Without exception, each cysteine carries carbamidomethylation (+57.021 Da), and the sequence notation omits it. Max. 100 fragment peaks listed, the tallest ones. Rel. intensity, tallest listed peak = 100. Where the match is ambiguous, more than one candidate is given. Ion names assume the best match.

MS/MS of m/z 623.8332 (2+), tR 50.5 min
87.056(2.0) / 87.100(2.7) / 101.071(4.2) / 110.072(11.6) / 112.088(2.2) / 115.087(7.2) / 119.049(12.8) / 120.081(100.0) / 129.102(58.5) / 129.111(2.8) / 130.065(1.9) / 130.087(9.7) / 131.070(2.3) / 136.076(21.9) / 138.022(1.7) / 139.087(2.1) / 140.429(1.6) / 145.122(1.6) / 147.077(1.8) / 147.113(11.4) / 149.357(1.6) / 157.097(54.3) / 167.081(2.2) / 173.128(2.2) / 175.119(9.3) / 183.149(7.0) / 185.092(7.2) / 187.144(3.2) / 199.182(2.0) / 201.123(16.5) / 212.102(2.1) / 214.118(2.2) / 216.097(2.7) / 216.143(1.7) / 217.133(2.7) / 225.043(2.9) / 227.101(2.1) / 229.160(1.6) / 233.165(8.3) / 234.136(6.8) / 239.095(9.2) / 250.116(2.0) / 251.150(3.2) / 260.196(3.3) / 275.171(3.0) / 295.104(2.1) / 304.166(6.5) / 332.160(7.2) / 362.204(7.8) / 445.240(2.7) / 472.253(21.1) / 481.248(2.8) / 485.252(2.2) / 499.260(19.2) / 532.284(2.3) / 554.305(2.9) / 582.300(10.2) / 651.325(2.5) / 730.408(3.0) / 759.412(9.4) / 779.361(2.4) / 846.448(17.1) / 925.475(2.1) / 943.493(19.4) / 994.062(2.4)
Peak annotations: 147.113 (y1 +K) | 275.171 (y2 +Q) | 362.204 (y3 +S) | 499.260 (y4 +H) | 759.412 (y6 +FI) | 846.448 (y7 +S) | 943.493 (y8 +P) | 472.253 (y8^2) | 157.097 (b1 +[+43.0058]-L) | 304.166 (b2 +F) | 130.087 (y1-NH3) | 481.248 (y4-H2O) | 129.102 (a1) | 167.081 (internal PS-H2O) | 185.092 (internal PS) | 216.097 (internal SQ) | 251.150 (internal IH) | 332.160 (internal FPS) | 485.252 (internal SFIH) | 582.300 (internal PSFIH) | 101.071 (imm Q) | 110.072 (imm H) | 120.081 (imm F)
Peptide call: [+43.0058]-LFPSFIHSQK
ID confidence: confident
PTMs: carbamylation on the N-terminus
Error: +1.0 ppm
Matched intensity: 69%
Protein's organism: Homo sapiens

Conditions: Sample species: Homo sapiens. The sample: material: lung tissue; clinical group: lung squamous cell carcinoma tumor; method: label-free LC-MS/MS, Q Exactive, basic reversed-phase fractionation; fraction: bRPLC fraction 03. Tandem mass spectra were obtained by HCD.